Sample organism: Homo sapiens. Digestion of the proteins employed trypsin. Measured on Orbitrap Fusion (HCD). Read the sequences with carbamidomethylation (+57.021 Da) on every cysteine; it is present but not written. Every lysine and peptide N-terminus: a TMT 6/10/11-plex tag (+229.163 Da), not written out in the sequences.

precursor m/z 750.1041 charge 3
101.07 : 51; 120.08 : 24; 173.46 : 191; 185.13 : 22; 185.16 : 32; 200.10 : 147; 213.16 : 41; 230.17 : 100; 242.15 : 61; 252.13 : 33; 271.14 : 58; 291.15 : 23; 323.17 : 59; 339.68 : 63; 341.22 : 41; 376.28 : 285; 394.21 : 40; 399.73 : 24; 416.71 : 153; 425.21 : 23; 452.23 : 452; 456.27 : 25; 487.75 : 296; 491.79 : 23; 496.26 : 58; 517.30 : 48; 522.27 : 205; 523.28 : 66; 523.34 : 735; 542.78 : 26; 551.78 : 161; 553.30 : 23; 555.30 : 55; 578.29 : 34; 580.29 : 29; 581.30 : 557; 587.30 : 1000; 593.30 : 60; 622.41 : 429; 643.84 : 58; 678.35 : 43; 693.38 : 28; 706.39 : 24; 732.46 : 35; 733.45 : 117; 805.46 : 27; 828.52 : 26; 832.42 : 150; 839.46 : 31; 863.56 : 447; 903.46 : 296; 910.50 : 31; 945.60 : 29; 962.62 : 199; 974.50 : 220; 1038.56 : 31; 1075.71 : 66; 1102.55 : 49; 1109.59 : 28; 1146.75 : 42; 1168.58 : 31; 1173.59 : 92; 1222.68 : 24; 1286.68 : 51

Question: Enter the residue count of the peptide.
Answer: Peptide length = 17 residues.

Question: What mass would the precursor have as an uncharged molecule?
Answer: 2247.290 Da, which is the difference m/z − 1.00728 multiplied by 3.

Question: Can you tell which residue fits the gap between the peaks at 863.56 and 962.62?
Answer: The distance between the peaks is 99.06, which fits the residue mass of valine (V), 99.07.

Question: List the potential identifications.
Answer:
1. M[Oxidation]GFPPGAAQALVLQVFK (secure, 99%)

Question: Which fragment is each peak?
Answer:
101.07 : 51 imm Q; 120.08 : 24 imm F; 173.46 : 191 ?; 185.13 : 22 int AL; 185.16 : 32 int LV-CO; 200.10 : 147 int AQ; 213.16 : 41 int LV; 230.17 : 100 tag ion; 242.15 : 61 int LQ; 252.13 : 33 int PPG; 271.14 : 58 int AAQ; 291.15 : 23 ?; 323.17 : 59 int PPGA; 339.68 : 63 ?; 341.22 : 41 int VLQ; 376.28 : 285 y1; 394.21 : 40 int PPGAA; 399.73 : 24 ?; 416.71 : 153 ?; 425.21 : 23 int PGAAQ; 452.23 : 452 ?; 456.27 : 25 ?; 487.75 : 296 ?; 491.79 : 23 ?; 496.26 : 58 ?; 517.30 : 48 b3-CH4SO; 522.27 : 205 int PPGAAQ; 523.28 : 66 ?; 523.34 : 735 y2; 542.78 : 26 ?; 551.78 : 161 ?; 553.30 : 23 a3; 555.30 : 55 ?; 578.29 : 34 ?; 580.29 : 29 ?; 581.30 : 557 b3; 587.30 : 1000 ?; 593.30 : 60 ?; 622.41 : 429 y3; 643.84 : 58 ?; 678.35 : 43 b4; 693.38 : 28 ?; 706.39 : 24 ?; 732.46 : 35 y4-H2O; 733.45 : 117 y4-NH3; 805.46 : 27 ?; 828.52 : 26 ?; 832.42 : 150 b6; 839.46 : 31 b7-CH4SO; 863.56 : 447 y5; 903.46 : 296 b7; 910.50 : 31 b8-CH4SO; 945.60 : 29 y6-NH3; 962.62 : 199 y6; 974.50 : 220 b8; 1038.56 : 31 b9-CH4SO; 1075.71 : 66 y7; 1102.55 : 49 b9; 1109.59 : 28 b10-CH4SO; 1146.75 : 42 y8; 1168.58 : 31 ?; 1173.59 : 92 b10; 1222.68 : 24 b11-CH4SO; 1286.68 : 51 b11

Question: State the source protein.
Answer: NudC domain-containing protein 3 (NUDCD3, Q8IVD9), residues 51 to 67.

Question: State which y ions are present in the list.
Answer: y1, y2, y3, y5, y6, y7 and y8.